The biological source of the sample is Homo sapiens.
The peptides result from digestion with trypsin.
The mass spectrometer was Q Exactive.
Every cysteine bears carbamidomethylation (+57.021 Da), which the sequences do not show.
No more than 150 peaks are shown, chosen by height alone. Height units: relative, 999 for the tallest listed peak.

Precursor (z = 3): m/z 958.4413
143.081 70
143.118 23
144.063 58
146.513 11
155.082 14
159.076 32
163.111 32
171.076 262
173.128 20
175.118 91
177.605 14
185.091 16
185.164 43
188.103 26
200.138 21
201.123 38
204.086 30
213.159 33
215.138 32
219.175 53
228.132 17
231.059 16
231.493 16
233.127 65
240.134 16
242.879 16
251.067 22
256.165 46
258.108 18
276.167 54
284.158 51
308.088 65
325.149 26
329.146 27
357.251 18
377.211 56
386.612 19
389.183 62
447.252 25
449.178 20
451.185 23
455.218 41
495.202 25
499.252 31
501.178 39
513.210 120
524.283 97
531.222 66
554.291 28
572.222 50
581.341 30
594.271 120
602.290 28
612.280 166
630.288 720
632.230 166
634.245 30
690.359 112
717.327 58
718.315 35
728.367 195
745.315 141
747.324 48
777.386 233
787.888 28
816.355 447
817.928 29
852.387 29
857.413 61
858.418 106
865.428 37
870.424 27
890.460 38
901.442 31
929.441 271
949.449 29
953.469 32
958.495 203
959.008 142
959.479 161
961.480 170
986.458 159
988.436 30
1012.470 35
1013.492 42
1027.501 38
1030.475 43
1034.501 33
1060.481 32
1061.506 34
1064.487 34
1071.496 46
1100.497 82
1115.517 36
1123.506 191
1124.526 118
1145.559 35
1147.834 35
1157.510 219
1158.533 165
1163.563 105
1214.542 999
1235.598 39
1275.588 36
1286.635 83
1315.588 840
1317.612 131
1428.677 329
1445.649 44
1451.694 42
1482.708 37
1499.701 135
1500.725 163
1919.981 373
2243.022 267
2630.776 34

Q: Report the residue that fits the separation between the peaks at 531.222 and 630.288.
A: The step is 99.066; valine (V) has residue mass 99.068 and matches it.

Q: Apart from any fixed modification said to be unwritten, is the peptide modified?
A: Yes, this peptide has oxidation on M12.

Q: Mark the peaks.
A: 175.12 = y1+ +R, 276.17 = y2+ +T, 377.21 = y3+ +T, 524.28 = y4+ +F, 728.37 = y6+ +GF, 857.41 = y7+ +E, 986.46 = y8+ +E, 1100.50 = y9+ +N, 1157.51 = y10+ +G, 1214.54 = y11+ +G, 1315.59 = y12+ +T, 1428.68 = y13+ +I, 1499.70 = y14+ +A, 531.22 = b6+, 630.29 = b7+ +V, 1445.65 = b15+, 1482.71 = y14-NH3+, 513.21 = b6-H2O+, 612.28 = b7-H2O+, 155.08 = int GP, 159.08 = int SA, 185.09 = int PS, 215.14 = int IT, 329.15 = int GPSS, 389.18 = int M[+15.9949]QL, 632.23 = int PGDSM[+15.9949]Q

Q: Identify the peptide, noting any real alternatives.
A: MGPSSAVPGDSM[+15.9949]QLAITGGNEEGFFTTR
Confidence: 0.99

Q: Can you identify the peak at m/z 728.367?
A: The m/z 728.367 peak is y6+, meaning the last 6 residues (GFFTTR), charge 1+.

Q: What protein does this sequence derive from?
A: Isoform C of Fibulin-1 (FBLN1, P23142-4), residues 606 to 633.

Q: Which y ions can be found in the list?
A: y1, y2, y3, y4, y6, y7, y8, y9, y10, y11, y12, y13 and y14.

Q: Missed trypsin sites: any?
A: No.